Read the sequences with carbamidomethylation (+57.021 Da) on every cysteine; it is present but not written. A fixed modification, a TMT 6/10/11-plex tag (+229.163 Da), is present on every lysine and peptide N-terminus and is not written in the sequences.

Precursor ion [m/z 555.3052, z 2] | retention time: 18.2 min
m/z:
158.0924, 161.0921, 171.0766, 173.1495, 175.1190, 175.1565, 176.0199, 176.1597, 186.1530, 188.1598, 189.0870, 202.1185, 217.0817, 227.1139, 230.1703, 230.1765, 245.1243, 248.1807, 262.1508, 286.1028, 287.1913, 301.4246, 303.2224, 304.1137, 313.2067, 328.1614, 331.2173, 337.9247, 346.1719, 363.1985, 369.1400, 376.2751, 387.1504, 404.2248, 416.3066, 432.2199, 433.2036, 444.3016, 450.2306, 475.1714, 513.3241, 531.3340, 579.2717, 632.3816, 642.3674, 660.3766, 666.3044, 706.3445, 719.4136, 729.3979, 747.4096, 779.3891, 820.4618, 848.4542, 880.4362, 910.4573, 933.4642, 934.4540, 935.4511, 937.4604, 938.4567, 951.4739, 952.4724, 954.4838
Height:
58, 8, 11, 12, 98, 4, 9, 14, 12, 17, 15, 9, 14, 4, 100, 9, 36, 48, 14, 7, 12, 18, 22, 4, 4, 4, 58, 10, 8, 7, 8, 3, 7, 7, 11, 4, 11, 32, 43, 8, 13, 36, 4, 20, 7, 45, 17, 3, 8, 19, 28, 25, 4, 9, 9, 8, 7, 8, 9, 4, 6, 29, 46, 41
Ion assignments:
- 175.1190: y1
- 262.1508: y2
- 363.1985: y3
- 450.2306: y4
- 579.2717: y5
- 666.3044: y6
- 779.3891: y7
- 331.2173: b1
- 444.3016: b2
- 531.3340: b3
- 660.3766: b4
- 747.4096: b5
- 848.4542: b6
- 158.0924: y1-NH3
- 245.1243: y2-NH3
- 346.1719: y3-NH3
- 432.2199: y4-H2O
- 433.2036: y4-NH3
- 513.3241: b3-H2O
- 642.3674: b4-H2O
- 729.3979: b5-H2O
- 303.2224: a1
- 416.3066: a2
- 632.3816: a4
- 719.4136: a5
- 820.4618: a6
- 161.0921: internal-ST-CO
- 171.0766: internal-ST-H2O
- 189.0870: internal-ST
- 217.0817: internal-SE
- 286.1028: internal-SES-H2O
- 304.1137: internal-SES
- 230.1703: intact tag
Candidate peptides:
  TISESTSR | very strong, 99%
Mods: only the fixed ones; Monoisotopic mass: 1108.5927 Da; Explained intensity: 67%; Cleavages seen: 7 of 7; From protein: Zinc finger CCCH domain-containing protein 13 (Zc3h13, E9Q784); Neutral mass: 1108.596 Da

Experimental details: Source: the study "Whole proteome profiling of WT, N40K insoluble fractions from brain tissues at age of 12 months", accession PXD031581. Organism: Mus musculus. Sample details: run type: fraction series; material: hippocampus; time: 12 months of age; extract: RIPA-insoluble fraction (8 M urea, 2% SDS); tmt mix: wild type and N40K transgenic; fraction: 29. The digesting enzyme was trypsin. Mass spectrometer: Q Exactive HF. Fragmentation method: HCD.